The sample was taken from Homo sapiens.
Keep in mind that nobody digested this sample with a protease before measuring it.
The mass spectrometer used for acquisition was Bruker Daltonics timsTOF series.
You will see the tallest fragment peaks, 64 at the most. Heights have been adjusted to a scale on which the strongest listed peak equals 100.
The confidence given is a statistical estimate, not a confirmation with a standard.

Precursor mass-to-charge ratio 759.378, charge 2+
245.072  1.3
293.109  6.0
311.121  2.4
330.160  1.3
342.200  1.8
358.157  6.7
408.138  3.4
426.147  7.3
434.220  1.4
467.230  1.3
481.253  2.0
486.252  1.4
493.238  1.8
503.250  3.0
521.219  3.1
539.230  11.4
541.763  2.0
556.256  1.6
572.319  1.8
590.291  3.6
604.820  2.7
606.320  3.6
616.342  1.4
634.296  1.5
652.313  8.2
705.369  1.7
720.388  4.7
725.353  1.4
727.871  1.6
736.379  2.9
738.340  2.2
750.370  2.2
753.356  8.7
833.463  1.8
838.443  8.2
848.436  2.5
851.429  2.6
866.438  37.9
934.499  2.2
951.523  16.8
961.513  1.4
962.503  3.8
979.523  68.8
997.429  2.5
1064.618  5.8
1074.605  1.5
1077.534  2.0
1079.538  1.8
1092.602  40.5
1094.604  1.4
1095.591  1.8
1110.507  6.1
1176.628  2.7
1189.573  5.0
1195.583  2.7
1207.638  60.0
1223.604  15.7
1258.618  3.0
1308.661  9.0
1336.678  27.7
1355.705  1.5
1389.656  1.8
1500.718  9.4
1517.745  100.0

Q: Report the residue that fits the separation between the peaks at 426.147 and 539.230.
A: Between the peaks lies a gap of 113.083, matching leucine or isoleucine (L/I), for which the residue mass is 113.084.

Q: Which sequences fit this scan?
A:
1. KMKDSYLILDEY (0.99)

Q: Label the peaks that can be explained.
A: 245.072 int(DE), 293.109 y2-H2O, 311.121 y2, 342.200 int(ILD), 358.157 int(LDE), 408.138 y3-H2O, 426.147 y3, 481.253 b8-H2O^2, 521.219 y4-H2O, 539.230 y4, 590.291 b5, 634.296 y5-H2O, 652.313 y5, 725.353 a6, 750.370 precursor-H2O^2, 753.356 b6, 838.443 a7, 848.436 b7-H2O, 866.438 b7, 951.523 a8, 961.513 b8-H2O, 962.503 b8-NH3, 979.523 b8, 1064.618 a9, 1074.605 b9-H2O, 1092.602 b9, 1207.638 b10, 1258.618 y10, 1308.661 a11, 1336.678 b11, 1389.656 y11, 1517.745 precursor

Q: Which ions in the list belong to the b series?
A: b5, b6, b7, b8, b9, b10 and b11.